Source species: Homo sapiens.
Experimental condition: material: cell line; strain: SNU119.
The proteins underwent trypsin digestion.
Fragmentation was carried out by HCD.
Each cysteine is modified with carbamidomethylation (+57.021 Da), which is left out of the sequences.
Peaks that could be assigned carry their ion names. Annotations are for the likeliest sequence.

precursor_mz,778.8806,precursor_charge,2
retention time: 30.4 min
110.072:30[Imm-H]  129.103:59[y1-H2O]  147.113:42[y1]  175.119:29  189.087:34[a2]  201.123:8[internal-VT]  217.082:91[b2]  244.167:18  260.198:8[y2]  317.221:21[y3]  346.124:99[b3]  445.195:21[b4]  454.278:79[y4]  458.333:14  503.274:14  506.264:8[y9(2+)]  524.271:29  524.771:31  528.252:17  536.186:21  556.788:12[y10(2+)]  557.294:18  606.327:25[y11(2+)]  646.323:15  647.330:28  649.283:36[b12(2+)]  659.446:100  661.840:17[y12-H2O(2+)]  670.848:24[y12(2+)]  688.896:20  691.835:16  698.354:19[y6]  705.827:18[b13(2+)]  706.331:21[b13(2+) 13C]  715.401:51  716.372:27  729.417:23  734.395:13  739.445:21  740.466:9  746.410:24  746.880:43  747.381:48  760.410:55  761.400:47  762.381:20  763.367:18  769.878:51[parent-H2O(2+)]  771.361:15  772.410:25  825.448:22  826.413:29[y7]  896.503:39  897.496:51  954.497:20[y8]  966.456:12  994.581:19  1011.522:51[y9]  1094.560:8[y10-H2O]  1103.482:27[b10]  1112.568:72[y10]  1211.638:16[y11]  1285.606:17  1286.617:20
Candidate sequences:
1) SEEVTGKQEDHGIK, confident
Formula: C64H105N19O26
Precursor error: -0.7 ppm